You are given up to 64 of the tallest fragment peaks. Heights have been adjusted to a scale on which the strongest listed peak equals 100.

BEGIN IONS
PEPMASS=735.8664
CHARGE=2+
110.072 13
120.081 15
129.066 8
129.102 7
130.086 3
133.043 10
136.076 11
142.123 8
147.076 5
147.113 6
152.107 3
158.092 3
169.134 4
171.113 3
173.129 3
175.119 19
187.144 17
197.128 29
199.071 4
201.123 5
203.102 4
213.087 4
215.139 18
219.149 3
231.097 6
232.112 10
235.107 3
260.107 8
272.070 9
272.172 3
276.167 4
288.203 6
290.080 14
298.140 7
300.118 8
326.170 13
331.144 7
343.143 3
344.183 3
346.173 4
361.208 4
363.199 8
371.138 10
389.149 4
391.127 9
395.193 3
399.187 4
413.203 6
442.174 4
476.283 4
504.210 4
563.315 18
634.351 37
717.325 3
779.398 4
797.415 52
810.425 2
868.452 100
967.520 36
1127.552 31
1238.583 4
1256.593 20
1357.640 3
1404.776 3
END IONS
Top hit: LTEC[+57.0215]VAYASLSTR
P(correct): 0.99
Lower-ranked matches: nothing close
Formula: C62H103N17O22S
Calculated mass: 1469.7184 Da
Precursor mass error: -0.1 ppm
Intensity explained: 80%
Cleavages seen: 12 of 12
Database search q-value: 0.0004
Observed mass: 1469.718 Da
Order taken from the database: none
Fragment assignments:
175.119	y1+ +R
276.167	y2+ +T
363.199	y3+ +S
476.283	y4+ +L
563.315	y5+ +S
634.351	y6+ +A
797.415	y7+ +Y
868.452	y8+ +A
967.520	y9+ +V
1127.552	y10+ +C[+57.0215]
1256.593	y11+ +E
1357.640	y12+ +T
215.139	b2+ +LT
344.183	b3+ +E
504.210	b4+ +C[+57.0215]
158.092	y1-NH3+
346.173	y3-NH3+
779.398	y7-H2O+
1238.583	y11-H2O+
197.128	b2-H2O+
326.170	b3-H2O+
187.144	a2+
171.113	int. VA
173.129	int. SL-CO
201.123	int. SL
203.102	int. TE-CO
213.087	int. TE-H2O
231.097	int. TE
232.112	int. C[+57.0215]V-CO
235.107	int. AY
260.107	int. C[+57.0215]V
272.070	int. EC[+57.0215]-H2O
290.080	int. EC[+57.0215]
331.144	int. C[+57.0215]VA
371.138	int. EC[+57.0215]V-H2O
389.149	int. EC[+57.0215]V
391.127	int. TEC[+57.0215]
133.043	Imm-C(cam)
136.076	Imm-Y

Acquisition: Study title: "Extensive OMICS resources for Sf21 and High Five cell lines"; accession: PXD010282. The study's record names Spodoptera frugiperda and Trichoplusia ni. The sample: strain: Sf21; material: cells; extract: tryptic peptides, high pH reversed-phase prefractionated; method: MaxQuant Andromeda peak list, HCD FTMS. Digestion: trypsin. Fragment peaks have been charge-reduced to 1+ wherever their charge could be determined.